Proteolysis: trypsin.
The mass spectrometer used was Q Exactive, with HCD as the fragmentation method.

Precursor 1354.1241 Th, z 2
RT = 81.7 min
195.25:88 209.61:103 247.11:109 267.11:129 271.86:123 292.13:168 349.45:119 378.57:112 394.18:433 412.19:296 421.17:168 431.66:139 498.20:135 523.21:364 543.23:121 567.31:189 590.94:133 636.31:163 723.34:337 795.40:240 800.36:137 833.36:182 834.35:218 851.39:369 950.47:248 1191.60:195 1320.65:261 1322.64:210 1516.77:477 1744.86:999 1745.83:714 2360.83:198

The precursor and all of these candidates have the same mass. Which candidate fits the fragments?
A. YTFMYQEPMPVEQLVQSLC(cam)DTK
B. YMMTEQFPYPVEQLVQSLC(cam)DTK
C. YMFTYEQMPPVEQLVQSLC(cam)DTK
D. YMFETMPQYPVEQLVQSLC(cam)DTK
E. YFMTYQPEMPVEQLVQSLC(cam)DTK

Best fit: A
The number of matched b and y ions is 12 for A, 8 for B, 10 for C, 8 for D and 10 for E.

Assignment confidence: 99%
Fragment annotation: {"1744.86": "y15+", "1516.77": "y13+", "394.18": "b3-H2O+", "851.39": "y7+", "523.21": "y4+", "723.34": "y6+", "412.19": "b3+", "1320.65": "y11+", "950.47": "y8+", "834.35": "b6+", "1191.60": "y10+", "567.31": "internal PVEQL", "292.13": "internal YQ", "636.31": "y5+", "543.23": "b4+", "247.11": "b2-H2O+"}